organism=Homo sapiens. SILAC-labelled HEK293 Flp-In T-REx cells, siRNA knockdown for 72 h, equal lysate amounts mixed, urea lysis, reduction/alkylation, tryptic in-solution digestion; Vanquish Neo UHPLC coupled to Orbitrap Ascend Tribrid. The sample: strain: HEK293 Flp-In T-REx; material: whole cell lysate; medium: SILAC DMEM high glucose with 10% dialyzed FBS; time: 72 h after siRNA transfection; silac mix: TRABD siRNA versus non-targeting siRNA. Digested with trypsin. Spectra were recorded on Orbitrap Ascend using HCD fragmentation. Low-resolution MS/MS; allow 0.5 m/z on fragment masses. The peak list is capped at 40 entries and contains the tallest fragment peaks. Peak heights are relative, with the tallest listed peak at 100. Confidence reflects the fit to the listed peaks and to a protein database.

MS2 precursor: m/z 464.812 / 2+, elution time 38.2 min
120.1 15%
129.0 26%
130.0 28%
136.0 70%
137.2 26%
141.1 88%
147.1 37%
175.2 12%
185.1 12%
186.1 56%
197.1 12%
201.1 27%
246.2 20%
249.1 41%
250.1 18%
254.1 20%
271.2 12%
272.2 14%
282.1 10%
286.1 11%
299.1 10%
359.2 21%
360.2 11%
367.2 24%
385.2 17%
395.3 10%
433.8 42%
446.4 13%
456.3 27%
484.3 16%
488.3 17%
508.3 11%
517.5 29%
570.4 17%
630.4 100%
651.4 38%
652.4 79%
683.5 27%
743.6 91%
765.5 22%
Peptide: (+57.02)-KLLASLVK, favoured; else K(+57.02)LLASLVK, outside chance
Too few site-determining ions to place the modification firmly.
Protein: Transcription intermediary factor 1-beta (TRIM28, Q13263)
Protein positions: 254-261
Labelled peaks under the best match: 630.4 -> y6, 743.6 -> y7, 186.1 -> b1, 147.1 -> y1, 517.5 -> y5, 683.5 -> b6, 129.0 -> y1-H2O, 765.5 -> b7-NH3, 359.2 -> y3, 246.2 -> y2, 570.4 -> b5, 446.4 -> y4, 271.2 -> a2, 395.3 -> b3-NH3